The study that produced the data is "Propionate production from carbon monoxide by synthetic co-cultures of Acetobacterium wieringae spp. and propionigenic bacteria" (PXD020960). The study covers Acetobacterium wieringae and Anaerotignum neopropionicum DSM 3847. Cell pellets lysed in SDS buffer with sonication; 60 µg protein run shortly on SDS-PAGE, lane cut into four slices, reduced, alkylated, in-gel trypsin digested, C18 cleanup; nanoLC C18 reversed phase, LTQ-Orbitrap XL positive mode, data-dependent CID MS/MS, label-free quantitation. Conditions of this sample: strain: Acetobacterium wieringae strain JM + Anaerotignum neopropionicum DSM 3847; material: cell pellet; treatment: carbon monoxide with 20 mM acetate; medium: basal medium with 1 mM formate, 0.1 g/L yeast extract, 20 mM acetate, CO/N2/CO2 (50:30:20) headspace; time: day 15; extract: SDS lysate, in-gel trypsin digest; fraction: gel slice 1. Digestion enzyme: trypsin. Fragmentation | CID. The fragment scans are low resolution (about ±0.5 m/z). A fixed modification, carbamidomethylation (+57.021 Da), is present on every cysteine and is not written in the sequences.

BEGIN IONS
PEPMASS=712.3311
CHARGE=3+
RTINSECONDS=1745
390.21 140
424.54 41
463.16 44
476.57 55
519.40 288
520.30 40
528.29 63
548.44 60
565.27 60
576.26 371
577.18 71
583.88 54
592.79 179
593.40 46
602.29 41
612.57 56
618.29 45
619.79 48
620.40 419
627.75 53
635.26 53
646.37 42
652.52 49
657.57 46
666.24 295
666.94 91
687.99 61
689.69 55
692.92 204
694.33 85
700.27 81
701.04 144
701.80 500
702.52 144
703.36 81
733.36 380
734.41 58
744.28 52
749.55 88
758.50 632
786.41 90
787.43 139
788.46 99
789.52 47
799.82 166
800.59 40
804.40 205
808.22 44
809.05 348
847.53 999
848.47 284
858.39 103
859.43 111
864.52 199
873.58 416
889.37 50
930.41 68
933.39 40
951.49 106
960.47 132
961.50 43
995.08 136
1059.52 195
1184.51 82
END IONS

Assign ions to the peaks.
b(14)^2 at 758.50; b(13)^2 at 701.80; y(5) at 620.40; b(16)^2 at 873.58; y(6) at 733.36; y(10)^2 at 576.26; b(15)^2 at 809.05; b(12)^2 at 666.24; y(4) or b(10)-18^2 at 519.40; y(7) at 804.40; b(13)-18^2 at 692.92; b(16)-18^2 at 864.52; b(11)^2 at 592.79; b(15)-18^2 at 799.82; y(3) at 390.21; y(7)-17 at 787.43; b(18)^2 at 995.08; y(8) at 951.49; y(7)-18 at 786.41; b(14)-18^2 at 749.55; b(11) at 1184.51; b(10)^2 at 528.29; y(6) iso1 at 734.41; y(8)-18 at 933.39

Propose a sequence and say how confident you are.
YLDHTGAPEAEFALTENEK - 0.90

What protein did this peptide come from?
Desulfoferrodoxin (dfx_1, A0A136WI22, Anaerotignum neopropionicum), residues 90 to 108.